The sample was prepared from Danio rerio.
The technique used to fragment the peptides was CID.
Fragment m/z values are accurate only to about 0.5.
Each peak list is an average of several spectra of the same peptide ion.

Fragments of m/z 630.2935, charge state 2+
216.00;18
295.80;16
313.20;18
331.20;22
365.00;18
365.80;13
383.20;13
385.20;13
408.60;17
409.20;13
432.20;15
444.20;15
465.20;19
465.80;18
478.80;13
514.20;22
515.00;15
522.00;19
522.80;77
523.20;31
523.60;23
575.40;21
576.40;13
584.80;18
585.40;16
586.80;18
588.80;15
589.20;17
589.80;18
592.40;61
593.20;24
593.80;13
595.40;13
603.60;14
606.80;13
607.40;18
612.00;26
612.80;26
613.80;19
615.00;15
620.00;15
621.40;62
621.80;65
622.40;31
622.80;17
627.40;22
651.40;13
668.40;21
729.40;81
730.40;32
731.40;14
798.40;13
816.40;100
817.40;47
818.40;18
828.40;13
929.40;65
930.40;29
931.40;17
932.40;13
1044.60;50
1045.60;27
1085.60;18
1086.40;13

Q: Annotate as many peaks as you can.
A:
  432.20 y3
  592.40 y4
  729.40 y5
  816.40 y6
  929.40 y7
  1044.60 y8
  522.80 y8++
  586.80 y9++
  331.20 b3
  444.20 b4
  668.40 b6
  828.40 b7
  1085.60 b9
  798.40 y6-H2O
  313.20 b3-H2O
  651.40 b6-NH3
  621.40 precursor-H2O++
  730.40 y5 M+1
  817.40 y6 M+1
  930.40 y7 M+1
  1045.60 y8 M+1
  1086.40 b9 M+1

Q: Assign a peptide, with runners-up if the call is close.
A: SKDLSHC[+57.0215]QER
Match confidence: secure

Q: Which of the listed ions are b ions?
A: b3, b4, b6, b7 and b9.

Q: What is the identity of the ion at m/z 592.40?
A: Peak at m/z 592.40, assigned y4: the last 4 residues (CQER), charge 1+.

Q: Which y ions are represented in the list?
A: y3, y4, y5, y6, y7, y8 and y9.

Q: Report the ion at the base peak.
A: That peak, m/z 816.40, is y6: the last 6 residues (SHCQER), charge 1+.